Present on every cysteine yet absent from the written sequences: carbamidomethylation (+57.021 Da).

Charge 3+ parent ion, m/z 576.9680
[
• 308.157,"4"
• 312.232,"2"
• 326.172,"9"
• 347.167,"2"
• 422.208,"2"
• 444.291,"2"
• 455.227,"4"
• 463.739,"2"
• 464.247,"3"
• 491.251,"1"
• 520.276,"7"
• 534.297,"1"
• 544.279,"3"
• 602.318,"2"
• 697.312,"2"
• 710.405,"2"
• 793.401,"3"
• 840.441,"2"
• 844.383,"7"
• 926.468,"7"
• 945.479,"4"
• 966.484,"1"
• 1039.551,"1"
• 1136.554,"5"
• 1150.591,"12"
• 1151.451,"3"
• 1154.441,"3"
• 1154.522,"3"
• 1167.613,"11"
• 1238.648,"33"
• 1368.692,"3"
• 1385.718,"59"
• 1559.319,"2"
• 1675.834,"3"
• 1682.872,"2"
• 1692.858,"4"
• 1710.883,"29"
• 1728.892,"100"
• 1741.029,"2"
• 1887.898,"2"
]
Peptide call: EK(hib)FAQLSEEHGIVR
Conf.: probable
Runners-up: none close
Molecular formula: C76H121N21O25; Error: -1.2 ppm; Intensity explained: 73%; Bonds covered: 6 of 13; Protein: Major urinary protein 20 (Mup20, Q5FW60); Position in protein: 151-164; Protein's organism: Mus musculus; Observed mass: 1727.882 Da; Residues the ladder does not order: E1-K2, S7-H10, G11-R14
Explained peaks:
* 444.291 = y4
* 926.468 = y8
* 463.739 = y8^2
* 1039.551 = y9
* 520.276 = y9^2
* 1167.613 = y10
* 1238.648 = y11
* 1385.718 = y12
* 491.251 = b3
* 455.227 = y8-17^2
* 1150.591 = y10-17
* 1368.692 = y12-17
* 326.172 = b2-18
* 544.279 = b4-18
* 1728.892 = prec

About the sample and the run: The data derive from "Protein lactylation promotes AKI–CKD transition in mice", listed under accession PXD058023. The biological source of the sample is Mus musculus. Sample conditions: material: kidney. The peptides come from proteins digested with trypsin. Measurements were performed with timsTOF Pro as the instrument. Peaks come from MaxQuant's processed lists, in which most multiply charged fragments are given as 1+.